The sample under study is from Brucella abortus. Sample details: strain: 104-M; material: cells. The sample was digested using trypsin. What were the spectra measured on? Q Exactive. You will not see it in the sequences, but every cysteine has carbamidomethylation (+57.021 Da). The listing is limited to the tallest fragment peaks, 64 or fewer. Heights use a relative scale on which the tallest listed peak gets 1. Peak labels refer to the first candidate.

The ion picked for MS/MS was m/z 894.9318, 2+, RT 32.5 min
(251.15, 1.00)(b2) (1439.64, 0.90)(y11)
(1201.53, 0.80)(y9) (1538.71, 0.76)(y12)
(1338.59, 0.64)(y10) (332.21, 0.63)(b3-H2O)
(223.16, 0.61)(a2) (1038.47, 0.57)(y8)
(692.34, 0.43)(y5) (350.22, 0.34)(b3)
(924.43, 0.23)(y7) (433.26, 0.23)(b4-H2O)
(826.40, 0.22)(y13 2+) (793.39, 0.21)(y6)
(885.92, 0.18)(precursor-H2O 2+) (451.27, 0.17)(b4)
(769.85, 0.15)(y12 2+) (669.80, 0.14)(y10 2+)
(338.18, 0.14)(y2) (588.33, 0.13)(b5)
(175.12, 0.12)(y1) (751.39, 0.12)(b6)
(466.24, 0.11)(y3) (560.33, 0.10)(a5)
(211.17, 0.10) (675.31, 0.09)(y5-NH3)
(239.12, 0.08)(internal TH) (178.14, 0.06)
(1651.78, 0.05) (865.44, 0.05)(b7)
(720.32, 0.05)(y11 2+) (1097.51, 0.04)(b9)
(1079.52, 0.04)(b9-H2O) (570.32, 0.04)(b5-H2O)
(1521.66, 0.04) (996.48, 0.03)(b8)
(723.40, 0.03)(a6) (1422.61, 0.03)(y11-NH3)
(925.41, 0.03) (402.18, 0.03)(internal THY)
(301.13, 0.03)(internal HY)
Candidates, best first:
1. HLVTHYNMTPEQYR | almost certain, 99%
Modifications: none | Cleavages seen: 12 of 13 | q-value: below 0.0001 | Neutral mass: 1787.849 Da | Order not fixed by the main ion series: P10-E11